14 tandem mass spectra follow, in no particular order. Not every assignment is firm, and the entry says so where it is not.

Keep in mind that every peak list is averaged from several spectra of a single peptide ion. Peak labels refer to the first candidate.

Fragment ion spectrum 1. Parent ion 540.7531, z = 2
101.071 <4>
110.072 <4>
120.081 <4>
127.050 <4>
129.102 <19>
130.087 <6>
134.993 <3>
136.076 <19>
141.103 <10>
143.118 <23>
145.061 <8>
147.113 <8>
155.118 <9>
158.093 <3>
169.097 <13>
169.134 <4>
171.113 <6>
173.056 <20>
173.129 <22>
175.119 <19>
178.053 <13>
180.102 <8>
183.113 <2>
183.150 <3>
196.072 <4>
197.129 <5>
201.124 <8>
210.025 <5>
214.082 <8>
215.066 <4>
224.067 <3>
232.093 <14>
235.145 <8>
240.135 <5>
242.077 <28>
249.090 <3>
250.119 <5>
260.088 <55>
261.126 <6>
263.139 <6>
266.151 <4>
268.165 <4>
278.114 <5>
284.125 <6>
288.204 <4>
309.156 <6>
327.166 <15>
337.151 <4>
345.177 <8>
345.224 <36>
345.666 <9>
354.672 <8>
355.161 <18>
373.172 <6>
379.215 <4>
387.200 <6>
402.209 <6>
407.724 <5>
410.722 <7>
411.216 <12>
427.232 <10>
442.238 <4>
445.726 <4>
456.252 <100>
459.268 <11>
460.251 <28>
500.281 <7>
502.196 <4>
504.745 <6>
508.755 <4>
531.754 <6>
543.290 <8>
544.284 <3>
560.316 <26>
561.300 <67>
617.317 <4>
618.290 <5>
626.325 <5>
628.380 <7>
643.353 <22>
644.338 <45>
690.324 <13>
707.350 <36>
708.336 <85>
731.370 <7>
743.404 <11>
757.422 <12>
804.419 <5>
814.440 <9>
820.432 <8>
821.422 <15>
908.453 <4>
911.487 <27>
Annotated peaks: 143.118 (int. GL-CO) | 145.061 (a2) | 158.093 (y1-NH3) | 171.113 (int. GL) | 173.056 (b2) | 173.129 (int. SI-CO) | 175.119 (y1) | 183.113 (int. SI-H2O) | 201.124 (int. SI) | 232.093 (a3) | 242.077 (b3-H2O) | 249.090 (int. M(ox)T) | 260.088 (b3) | 261.126 (int. IM(ox)) | 288.204 (y2) | 345.177 (a4) | 345.224 (y3) | 345.666 (y6-H2O^2+) | 354.672 (y6^2+) | 355.161 (b4-H2O) | 373.172 (b4) | 379.215 (y7-CH4SO^2+) | 402.209 (y7-H2O^2+) | 411.216 (y7^2+) | 442.238 (y4-H2O) | 445.726 (y8-H2O^2+) | 460.251 (y4) | 502.196 (b5-H2O) | 508.755 (precursor-CH4SO^2+) | 531.754 (precursor-H2O^2+) | 543.290 (y5-H2O) | 544.284 (y5-H2O 13C) | 561.300 (y5) | 644.338 (y6-CH4SO) | 690.324 (y6-H2O) | 708.336 (y6) | 757.422 (y7-CH4SO) | 821.422 (y7) | 908.453 (y8)
Top hit: DGSIM(ox)TN(deam)GLR [high]

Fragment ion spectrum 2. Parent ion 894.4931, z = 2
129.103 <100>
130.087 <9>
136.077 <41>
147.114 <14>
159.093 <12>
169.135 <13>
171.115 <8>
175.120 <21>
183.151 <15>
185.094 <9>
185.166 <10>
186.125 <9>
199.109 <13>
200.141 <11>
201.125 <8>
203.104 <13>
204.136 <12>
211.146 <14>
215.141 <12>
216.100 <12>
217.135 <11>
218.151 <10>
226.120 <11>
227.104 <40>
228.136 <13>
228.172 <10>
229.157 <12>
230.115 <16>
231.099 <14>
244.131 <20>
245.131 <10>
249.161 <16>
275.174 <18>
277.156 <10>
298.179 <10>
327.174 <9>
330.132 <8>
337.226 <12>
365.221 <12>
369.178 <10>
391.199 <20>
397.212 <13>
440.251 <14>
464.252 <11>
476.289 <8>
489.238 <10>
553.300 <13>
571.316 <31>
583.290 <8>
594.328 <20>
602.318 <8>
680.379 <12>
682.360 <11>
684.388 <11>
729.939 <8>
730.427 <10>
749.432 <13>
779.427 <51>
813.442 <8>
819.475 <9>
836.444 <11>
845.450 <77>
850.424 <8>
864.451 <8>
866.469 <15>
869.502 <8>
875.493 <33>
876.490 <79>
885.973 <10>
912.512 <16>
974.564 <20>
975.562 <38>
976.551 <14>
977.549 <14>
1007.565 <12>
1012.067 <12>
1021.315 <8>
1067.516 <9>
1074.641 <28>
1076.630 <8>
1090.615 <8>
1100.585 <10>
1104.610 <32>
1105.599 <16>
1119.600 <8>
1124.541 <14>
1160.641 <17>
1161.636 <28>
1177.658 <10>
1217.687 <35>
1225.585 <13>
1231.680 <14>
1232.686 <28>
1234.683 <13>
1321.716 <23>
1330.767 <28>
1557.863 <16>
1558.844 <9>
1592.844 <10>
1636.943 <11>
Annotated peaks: 129.103 (y1-H2O) | 130.087 (y1-NH3) | 136.077 (imm. Y) | 147.114 (y1) | 186.125 (y2-H2O) | 204.136 (y2) | 275.174 (y3) | 330.132 (b3) | 489.238 (int. PVEY) | 553.300 (b5-H2O) | 571.316 (b5) | 602.318 (int. PVEYI) | 729.939 (y13^2+) | 779.427 (y7) | 813.442 (b7) | 876.490 (y8) | 912.512 (b8) | 975.562 (y9) | 976.551 (y9 13C) | 977.549 (y9 13C2) | 1090.615 (b10-H2O) | 1104.610 (y10) | 1105.599 (y10 13C) | 1217.687 (y11) | 1330.767 (y12)
Top hit: DDVKLIEVPVEYIAGK [high]

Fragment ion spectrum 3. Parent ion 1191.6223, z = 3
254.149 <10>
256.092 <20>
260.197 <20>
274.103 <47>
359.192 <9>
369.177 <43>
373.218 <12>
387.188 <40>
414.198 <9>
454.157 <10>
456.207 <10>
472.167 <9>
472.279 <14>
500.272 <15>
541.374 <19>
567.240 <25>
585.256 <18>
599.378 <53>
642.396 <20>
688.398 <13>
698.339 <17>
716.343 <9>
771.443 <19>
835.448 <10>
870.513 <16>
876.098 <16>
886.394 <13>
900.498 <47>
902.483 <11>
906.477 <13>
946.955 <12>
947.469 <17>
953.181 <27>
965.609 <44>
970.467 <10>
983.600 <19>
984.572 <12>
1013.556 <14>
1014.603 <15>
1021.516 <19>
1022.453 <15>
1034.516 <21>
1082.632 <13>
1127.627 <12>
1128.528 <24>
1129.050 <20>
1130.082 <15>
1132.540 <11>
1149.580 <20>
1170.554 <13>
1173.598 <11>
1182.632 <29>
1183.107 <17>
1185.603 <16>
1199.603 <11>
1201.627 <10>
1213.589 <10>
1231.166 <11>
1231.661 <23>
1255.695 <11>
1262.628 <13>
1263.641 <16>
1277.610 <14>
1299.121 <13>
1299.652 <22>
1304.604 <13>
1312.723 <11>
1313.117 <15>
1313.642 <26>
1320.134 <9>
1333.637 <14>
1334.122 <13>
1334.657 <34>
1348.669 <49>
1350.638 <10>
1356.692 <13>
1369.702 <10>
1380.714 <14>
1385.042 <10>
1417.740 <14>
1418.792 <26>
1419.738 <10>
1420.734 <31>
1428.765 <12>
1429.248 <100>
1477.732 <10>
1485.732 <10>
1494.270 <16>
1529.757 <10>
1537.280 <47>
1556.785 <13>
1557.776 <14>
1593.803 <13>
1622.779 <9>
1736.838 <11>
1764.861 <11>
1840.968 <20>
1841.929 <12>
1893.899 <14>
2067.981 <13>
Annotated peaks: 254.149 (int. PGV) | 256.092 (b3-H2O) | 260.197 (y2) | 274.103 (b3) | 359.192 (a4) | 369.177 (b4-H2O) | 387.188 (b4) | 472.279 (a5) | 500.272 (b5) | 599.378 (y5) | 698.339 (b7-H2O) | 716.343 (b7) | 965.609 (y9) | 1185.603 (precursor-H2O^3+) | 1231.166 (y21^2+) | 1231.661 (y21^2+ 13C) | 1304.604 (b23^2+) | 1312.723 (y12) | 1380.714 (y24^2+) | 1420.734 (y25-NH3^2+) | 1429.248 (y25^2+) | 1537.280 (y27^2+) | 1593.803 (y28^2+)
Top hit: DGTLISEPPSDFQVDRFDKLAFEPGVIPELLK [fairly high]

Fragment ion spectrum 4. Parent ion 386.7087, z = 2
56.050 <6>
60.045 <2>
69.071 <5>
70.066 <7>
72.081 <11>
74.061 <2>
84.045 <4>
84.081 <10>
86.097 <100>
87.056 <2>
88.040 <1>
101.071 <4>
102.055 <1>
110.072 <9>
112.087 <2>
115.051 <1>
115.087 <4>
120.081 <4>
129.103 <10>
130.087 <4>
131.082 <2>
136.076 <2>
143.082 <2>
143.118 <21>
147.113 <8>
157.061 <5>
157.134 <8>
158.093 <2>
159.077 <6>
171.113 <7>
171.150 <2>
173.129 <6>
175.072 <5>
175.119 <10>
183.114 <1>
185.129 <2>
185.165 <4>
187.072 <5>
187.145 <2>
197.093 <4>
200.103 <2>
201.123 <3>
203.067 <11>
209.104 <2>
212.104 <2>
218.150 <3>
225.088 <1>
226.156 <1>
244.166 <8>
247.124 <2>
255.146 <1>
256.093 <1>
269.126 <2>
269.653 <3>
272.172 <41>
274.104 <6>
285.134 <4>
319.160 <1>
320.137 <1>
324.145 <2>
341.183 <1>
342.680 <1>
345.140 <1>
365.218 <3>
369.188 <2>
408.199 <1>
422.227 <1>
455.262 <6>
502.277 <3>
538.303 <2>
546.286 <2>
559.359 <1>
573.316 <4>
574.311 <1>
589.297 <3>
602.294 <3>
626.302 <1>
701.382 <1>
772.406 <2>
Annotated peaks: 84.045 (imm. Q-NH3) | 84.081 (imm. K-NH3) | 101.071 (imm. Q) | 110.072 (imm. H) | 120.081 (imm. F) | 129.103 (y1-H2O) | 130.087 (y1-NH3) | 147.113 (y1) | 200.103 (b2) | 201.123 (y2-NH3) | 218.150 (y2) | 342.680 (y6-NH3^2+) | 365.218 (y3) | 408.199 (b4) | 502.277 (y4) | 573.316 (y5) | 574.311 (y5 13C) | 626.302 (b6) | 772.406 (precursor)
Top hit: AQAHFAK [fairly high]

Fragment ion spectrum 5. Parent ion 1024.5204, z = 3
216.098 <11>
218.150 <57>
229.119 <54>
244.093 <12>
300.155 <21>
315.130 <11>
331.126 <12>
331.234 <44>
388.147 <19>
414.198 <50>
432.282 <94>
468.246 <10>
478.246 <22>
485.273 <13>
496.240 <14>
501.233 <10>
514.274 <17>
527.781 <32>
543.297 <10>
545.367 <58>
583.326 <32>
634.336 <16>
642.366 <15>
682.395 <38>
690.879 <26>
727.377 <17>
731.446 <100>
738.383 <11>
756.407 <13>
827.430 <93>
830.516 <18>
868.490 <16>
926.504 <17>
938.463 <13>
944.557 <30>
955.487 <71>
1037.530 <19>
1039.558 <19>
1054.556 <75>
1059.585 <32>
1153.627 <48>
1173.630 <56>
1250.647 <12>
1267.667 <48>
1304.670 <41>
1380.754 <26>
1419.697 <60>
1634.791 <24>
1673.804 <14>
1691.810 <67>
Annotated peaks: 216.098 (int. SQ) | 218.150 (y2) | 229.119 (b2) | 244.093 (int. QD) | 300.155 (b3) | 315.130 (int. GEQ) | 331.126 (int. SQD) | 331.234 (y3) | 388.147 (int. GSQD) | 414.198 (b4) | 432.282 (y4) | 478.246 (b9^2+) | 496.240 (b5-NH3) | 527.781 (b10^2+) | 545.367 (y5) | 634.336 (b12^2+) | 690.879 (b13^2+) | 731.446 (y6) | 827.430 (b8) | 830.516 (y7) | 938.463 (b9-NH3) | 944.557 (y8) | 955.487 (b9) | 1037.530 (b10-NH3) | 1054.556 (b10) | 1059.585 (y9) | 1153.627 (b11) | 1173.630 (y10) | 1250.647 (b12-NH3) | 1267.667 (b12) | 1304.670 (y11) | 1380.754 (b13) | 1419.697 (y12) | 1634.791 (y14) | 1673.804 (y15-H2O) | 1691.810 (y15)
Top hit: DIANVKGEQVVNIGSQDMNDNVWLTLAK [high]

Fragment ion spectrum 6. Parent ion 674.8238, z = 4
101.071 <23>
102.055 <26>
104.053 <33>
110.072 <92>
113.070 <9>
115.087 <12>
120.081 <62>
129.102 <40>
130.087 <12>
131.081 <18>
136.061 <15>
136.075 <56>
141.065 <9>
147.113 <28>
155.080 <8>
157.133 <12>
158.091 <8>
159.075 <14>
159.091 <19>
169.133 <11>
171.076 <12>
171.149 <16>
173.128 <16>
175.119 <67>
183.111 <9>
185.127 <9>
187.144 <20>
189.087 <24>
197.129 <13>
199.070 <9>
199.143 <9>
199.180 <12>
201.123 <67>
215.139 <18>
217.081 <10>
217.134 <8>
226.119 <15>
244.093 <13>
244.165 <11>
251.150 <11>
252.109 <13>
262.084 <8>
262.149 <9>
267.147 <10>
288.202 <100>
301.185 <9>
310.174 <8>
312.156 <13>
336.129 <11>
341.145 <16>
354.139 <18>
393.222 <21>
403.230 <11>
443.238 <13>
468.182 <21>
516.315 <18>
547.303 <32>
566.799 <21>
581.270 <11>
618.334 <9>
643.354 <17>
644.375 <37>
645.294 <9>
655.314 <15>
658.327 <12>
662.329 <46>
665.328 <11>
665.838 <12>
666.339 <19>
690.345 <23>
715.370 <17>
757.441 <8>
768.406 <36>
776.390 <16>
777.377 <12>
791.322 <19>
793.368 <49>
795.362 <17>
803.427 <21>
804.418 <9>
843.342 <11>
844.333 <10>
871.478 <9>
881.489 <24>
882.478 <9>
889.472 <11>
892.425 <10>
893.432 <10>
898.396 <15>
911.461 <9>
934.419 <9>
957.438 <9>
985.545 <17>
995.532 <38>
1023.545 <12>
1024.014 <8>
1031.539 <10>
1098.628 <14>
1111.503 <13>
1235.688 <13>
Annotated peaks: 101.071 (imm. Q) | 102.055 (imm. E) | 104.053 (imm. M) | 110.072 (imm. H) | 131.081 (a2) | 136.075 (imm. Y) | 141.065 (b2-H2O) | 158.091 (y1-NH3) | 159.075 (b2) | 175.119 (y1) | 288.202 (y2) | 341.145 (int. PQD) | 403.230 (y3) | 516.315 (y4) | 618.334 (y10^2+) | 644.375 (y5) | 757.441 (y6) | 791.322 (b14-NH3^2+) | 985.545 (y8) | 1023.545 (y17^2+) | 1098.628 (y9) | 1235.688 (y10)
Top hit: ASEN(deam)M(ox)TPQDYIGHHLNNLQLDLR [high]

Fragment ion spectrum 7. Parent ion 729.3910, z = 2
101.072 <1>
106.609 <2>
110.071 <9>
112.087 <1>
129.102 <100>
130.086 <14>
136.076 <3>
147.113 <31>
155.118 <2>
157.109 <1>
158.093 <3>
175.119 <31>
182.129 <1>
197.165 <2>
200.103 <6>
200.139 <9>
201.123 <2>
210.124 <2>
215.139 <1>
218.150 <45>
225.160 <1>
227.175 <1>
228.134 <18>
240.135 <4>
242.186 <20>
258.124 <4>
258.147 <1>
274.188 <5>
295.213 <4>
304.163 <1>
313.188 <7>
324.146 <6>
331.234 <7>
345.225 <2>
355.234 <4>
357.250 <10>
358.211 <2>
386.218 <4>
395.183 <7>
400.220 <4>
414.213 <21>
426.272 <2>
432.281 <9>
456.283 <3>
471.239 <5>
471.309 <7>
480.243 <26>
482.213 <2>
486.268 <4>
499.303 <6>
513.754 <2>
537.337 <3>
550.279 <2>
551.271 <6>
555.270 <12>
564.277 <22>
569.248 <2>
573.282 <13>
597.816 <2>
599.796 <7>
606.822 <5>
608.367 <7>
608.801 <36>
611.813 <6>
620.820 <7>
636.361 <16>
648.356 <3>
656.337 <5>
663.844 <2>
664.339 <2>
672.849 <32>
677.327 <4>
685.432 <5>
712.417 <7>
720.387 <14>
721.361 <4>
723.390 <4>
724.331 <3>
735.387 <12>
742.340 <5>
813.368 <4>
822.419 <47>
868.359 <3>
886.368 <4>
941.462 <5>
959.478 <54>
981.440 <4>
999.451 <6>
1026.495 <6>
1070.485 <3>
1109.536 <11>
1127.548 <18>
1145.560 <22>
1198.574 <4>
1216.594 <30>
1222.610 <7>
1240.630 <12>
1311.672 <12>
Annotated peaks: 110.071 (imm. H) | 129.102 (y1-H2O) | 130.086 (y1-NH3) | 147.113 (y1) | 242.186 (y2-H2O) | 258.124 (b2) | 395.183 (b3) | 482.213 (b4) | 569.248 (b5) | 599.796 (b11^2+) | 656.337 (b12^2+) | 720.387 (precursor-H2O^2+) | 868.359 (b8-H2O) | 886.368 (b8) | 981.440 (b9-H2O) | 999.451 (b9) | 1070.485 (b10) | 1198.574 (b11) | 1311.672 (b12)
Top hit: AWHSSSETIAKIK [fairly high]

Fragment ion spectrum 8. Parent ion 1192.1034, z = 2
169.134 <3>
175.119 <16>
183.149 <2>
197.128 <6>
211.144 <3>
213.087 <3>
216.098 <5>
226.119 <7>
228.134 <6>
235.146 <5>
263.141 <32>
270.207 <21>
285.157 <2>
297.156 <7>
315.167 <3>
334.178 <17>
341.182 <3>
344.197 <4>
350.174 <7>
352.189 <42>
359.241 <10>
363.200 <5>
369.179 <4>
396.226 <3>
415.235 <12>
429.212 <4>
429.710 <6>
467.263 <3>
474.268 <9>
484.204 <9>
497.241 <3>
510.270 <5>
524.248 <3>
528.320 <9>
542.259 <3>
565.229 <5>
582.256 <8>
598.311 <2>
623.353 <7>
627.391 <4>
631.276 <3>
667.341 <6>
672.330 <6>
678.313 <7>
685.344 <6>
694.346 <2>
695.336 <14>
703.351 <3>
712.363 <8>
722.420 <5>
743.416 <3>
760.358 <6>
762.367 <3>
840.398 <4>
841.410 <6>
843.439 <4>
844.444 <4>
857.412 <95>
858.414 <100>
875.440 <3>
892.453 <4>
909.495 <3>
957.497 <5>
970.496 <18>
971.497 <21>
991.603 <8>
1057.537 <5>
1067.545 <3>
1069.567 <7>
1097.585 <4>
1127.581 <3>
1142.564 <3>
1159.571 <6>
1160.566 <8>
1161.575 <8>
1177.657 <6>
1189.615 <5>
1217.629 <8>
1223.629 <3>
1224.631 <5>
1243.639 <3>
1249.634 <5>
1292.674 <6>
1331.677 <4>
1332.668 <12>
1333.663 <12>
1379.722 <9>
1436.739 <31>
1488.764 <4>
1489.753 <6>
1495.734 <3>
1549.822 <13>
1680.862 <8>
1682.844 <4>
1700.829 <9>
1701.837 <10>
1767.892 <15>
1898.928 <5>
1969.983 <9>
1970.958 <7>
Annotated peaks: 175.119 (y1) | 228.134 (b3) | 297.156 (b4-H2O) | 315.167 (b4) | 363.200 (y3) | 396.226 (b5-H2O) | 467.263 (b6-H2O) | 510.270 (y4) | 598.311 (b7-H2O) | 623.353 (y5) | 685.344 (b8-H2O) | 703.351 (b8) | 722.420 (y6) | 875.440 (y17-H2O^2+) | 991.603 (y9) | 1177.657 (y11) | 1292.674 (y12) | 1379.722 (y13) | 1436.739 (y14) | 1549.822 (y15) | 1680.862 (y16) | 1767.892 (y17) | 1898.928 (y18) | 1969.983 (y19) | 1970.958 (y19 13C)
Top hit: AVGSVAMSMLGSDADLGVVLFTSR [high]

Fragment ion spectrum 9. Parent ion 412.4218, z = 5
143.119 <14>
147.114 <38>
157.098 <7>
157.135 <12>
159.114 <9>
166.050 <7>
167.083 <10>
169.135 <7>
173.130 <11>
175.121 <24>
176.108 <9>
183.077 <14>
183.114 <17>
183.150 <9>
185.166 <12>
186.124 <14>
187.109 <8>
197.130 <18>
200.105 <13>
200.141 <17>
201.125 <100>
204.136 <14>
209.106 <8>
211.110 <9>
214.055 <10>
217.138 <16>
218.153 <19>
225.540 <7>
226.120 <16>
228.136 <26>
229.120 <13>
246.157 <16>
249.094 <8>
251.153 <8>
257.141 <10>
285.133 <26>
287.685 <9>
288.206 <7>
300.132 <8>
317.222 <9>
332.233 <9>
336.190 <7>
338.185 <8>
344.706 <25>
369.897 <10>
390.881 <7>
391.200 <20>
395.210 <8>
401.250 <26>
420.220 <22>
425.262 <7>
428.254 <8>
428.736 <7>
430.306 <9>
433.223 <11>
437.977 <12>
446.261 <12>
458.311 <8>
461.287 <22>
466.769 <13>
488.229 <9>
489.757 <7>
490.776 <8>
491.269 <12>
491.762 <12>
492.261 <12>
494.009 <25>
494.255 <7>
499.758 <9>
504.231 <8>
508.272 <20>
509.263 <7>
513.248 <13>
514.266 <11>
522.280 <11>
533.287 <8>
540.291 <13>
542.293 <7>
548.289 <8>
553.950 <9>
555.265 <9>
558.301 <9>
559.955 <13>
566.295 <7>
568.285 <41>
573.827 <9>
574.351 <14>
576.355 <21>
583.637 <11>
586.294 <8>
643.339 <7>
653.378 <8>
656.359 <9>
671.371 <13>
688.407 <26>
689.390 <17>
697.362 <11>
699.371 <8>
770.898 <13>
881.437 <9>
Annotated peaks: 147.114 (y1) | 159.114 (y3^2+) | 201.125 (a2) | 211.110 (b2-H2O) | 229.120 (b2) | 287.685 (y5^2+) | 317.222 (y3) | 336.190 (y6-NH3^2+) | 344.706 (y6^2+) | 401.250 (y7^2+) | 428.254 (y4-H2O) | 446.261 (y4) | 466.769 (y8^2+) | 499.758 (b9^2+) | 522.280 (y9-NH3^2+) | 533.287 (b5-H2O) | 574.351 (y5) | 671.371 (y6-NH3) | 688.407 (y6)
Top hit: DIGKHFSVNQMINKEAVK [high]

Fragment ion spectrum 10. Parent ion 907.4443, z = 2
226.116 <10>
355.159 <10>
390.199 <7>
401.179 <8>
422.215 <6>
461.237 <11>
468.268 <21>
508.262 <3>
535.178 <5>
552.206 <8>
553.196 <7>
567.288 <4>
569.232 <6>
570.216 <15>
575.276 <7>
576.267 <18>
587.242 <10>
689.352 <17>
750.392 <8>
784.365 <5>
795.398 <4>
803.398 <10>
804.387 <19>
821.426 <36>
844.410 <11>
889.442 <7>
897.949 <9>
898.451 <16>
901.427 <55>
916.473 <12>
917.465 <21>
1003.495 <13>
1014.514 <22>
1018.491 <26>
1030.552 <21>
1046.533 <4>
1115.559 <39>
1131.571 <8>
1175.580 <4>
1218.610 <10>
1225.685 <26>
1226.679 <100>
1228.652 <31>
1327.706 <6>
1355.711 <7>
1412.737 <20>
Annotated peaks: 390.199 (y4) | 461.237 (y5) | 570.216 (b6-H2O) | 576.267 (y6) | 689.352 (y7) | 784.365 (b8) | 804.387 (y8) | 898.451 (precursor-H2O^2+) | 917.465 (y9) | 1030.552 (y10) | 1226.679 (y12) | 1355.711 (y13) | 1412.737 (y14)
Top hit: ASN(deam)QGEPVILDIN(deam)ADAGK [high]

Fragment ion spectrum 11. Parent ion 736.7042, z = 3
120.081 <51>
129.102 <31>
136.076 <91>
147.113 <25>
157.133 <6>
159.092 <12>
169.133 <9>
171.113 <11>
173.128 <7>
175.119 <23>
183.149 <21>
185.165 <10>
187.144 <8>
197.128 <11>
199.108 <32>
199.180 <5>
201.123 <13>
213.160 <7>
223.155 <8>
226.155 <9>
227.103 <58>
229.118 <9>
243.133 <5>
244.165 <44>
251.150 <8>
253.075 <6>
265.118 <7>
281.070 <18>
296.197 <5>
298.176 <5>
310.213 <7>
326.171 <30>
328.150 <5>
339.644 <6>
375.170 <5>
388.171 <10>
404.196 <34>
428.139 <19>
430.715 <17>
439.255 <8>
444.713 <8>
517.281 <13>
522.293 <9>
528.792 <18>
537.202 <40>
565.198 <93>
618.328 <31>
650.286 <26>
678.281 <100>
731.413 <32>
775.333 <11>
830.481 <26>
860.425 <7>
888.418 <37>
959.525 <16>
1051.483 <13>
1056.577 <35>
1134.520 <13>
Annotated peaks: 120.081 (imm. F) | 129.102 (y1-H2O) | 136.076 (imm. Y) | 147.113 (y1) | 171.113 (int. TP-CO) | 185.165 (int. VL-CO) | 199.108 (int. TP) | 201.123 (int. EV-CO) | 213.160 (int. VL) | 223.155 (int. HL-CO) | 226.155 (y2-H2O) | 227.103 (int. PE) | 229.118 (int. EV) | 244.165 (y2) | 251.150 (int. HL) | 253.075 (a2) | 265.118 (int. YT) | 281.070 (b2) | 326.171 (int. PEV) | 328.150 (int. TPE) | 339.644 (b5^2+) | 375.170 (int. TLC(cam)) | 388.171 (b6^2+) | 404.196 (y3) | 428.139 (b3) | 439.255 (int. PEVL) | 444.713 (b7^2+) | 517.281 (y4) | 528.792 (y9^2+) | 537.202 (a4) | 565.198 (b4) | 618.328 (y5) | 650.286 (a5) | 678.281 (b5) | 731.413 (y6) | 775.333 (b6) | 830.481 (y7) | 860.425 (a7) | 888.418 (b7) | 959.525 (y8) | 1051.483 (b8) | 1056.577 (y9) | 1134.520 (b9-H2O)
Top hit: C(pyrocam)HFHLPIYTPEVLTLC(cam)PK [high]

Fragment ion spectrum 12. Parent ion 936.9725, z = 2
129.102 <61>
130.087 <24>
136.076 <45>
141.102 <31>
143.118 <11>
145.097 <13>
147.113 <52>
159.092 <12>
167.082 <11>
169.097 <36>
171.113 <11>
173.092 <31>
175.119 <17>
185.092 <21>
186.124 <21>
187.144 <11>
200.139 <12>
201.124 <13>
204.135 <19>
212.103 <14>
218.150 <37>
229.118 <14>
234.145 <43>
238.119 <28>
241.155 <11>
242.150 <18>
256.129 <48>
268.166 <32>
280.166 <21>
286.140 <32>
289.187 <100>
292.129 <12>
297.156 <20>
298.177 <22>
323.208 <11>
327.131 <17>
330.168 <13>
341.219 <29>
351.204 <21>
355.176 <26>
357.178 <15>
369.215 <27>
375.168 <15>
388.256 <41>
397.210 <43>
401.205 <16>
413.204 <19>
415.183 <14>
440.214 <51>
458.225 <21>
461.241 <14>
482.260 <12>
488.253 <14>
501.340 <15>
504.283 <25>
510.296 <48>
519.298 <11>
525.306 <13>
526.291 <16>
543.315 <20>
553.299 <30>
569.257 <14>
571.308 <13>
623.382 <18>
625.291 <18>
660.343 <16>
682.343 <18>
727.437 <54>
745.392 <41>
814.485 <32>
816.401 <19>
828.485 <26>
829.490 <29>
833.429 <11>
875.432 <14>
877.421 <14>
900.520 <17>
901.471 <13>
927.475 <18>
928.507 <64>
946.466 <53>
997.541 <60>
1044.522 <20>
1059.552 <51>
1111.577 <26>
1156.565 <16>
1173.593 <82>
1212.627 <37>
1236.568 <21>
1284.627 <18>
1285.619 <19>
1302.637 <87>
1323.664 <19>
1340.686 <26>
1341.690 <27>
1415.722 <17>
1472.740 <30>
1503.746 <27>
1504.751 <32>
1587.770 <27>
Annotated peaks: 129.102 (y1-H2O) | 130.087 (y1-NH3) | 136.076 (imm. Y) | 141.102 (a2) | 147.113 (y1) | 169.097 (b2) | 234.145 (y2) | 238.119 (b3-H2O) | 256.129 (b3) | 280.166 (int. PSL-H2O) | 298.177 (int. PSL) | 341.219 (a4) | 351.204 (b4-H2O) | 369.215 (b4) | 375.168 (int. PNY) | 397.210 (y3) | 461.241 (int. PSLY) | 488.253 (int. PNYI) | 504.283 (int. NYIL) | 510.296 (y4) | 553.299 (int. YILY) | 623.382 (y5) | 901.471 (y15^2+) | 997.541 (y8) | 1111.577 (y9) | 1212.627 (y10) | 1323.664 (y11-H2O) | 1341.690 (y11) | 1504.751 (y12)
Top hit: APSLYQ(deam)TNPNYILYSK [low] / APSLYQTN(deam)PNYILYSK [low]

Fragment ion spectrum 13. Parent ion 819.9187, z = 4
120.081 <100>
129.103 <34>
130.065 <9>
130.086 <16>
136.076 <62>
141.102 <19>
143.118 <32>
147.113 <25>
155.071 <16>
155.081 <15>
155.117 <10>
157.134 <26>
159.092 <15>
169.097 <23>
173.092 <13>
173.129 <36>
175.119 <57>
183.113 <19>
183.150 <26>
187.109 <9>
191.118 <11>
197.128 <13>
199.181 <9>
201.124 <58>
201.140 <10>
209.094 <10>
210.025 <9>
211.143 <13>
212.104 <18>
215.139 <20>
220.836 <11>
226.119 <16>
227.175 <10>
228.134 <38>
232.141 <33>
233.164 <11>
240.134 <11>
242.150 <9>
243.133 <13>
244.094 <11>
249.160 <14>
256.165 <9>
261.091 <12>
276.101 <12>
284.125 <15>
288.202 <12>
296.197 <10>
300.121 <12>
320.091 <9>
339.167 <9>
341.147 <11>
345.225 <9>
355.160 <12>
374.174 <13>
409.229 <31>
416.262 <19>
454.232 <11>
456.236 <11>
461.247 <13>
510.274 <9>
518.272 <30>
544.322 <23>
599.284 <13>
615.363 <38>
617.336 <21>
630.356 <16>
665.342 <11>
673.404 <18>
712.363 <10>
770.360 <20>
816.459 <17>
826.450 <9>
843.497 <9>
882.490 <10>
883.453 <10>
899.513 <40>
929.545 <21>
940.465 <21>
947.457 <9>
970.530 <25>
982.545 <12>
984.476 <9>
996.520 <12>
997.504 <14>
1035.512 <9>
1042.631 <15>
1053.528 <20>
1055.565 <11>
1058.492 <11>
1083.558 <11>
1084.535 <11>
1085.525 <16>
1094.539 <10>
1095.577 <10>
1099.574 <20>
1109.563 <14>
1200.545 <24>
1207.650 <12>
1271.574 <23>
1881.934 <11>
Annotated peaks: 141.102 (a2) | 169.097 (b2) | 175.119 (y1) | 232.141 (y2) | 240.134 (b3) | 242.150 (int. AIG) | 284.125 (int. PAD) | 345.225 (y3) | 355.160 (b4) | 416.262 (y4) | 454.232 (b5) | 544.322 (y5) | 615.363 (y6) | 882.490 (y9-NH3) | 899.513 (y9) | 970.530 (y10) | 1099.574 (y11)
Top hit: APADVASIVVDEDKHTMDIAVEAGNLAQAIGR [fairly high]

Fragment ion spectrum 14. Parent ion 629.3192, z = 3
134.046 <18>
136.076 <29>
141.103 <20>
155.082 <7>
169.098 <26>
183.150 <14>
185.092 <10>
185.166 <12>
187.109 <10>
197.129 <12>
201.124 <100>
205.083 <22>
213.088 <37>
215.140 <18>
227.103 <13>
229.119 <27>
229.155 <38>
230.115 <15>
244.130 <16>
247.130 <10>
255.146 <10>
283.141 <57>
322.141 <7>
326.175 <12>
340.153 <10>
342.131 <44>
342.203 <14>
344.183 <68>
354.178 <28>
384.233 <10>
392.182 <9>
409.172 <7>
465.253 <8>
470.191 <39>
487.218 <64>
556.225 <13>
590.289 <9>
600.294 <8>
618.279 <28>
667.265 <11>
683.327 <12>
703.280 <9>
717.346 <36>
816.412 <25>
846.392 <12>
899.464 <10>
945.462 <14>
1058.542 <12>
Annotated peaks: 134.046 (y1) | 136.076 (imm. Y) | 201.124 (a2) | 205.083 (y2) | 229.119 (b2) | 283.141 (int. PAN) | 326.175 (b3) | 342.131 (int. PED) | 342.203 (int. VIE) | 354.178 (int. PANA) | 392.182 (int. DIY) | 470.191 (y5-NH3) | 487.218 (y5) | 618.279 (int. PEDIY) | 683.327 (b6) | 717.346 (int. PEDIYV) | 846.392 (b7) | 945.462 (b8)
Top hit: DLPEDIYVVIEIPANAD [high]

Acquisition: Sample: Escherichia coli. Fragmented by HCD.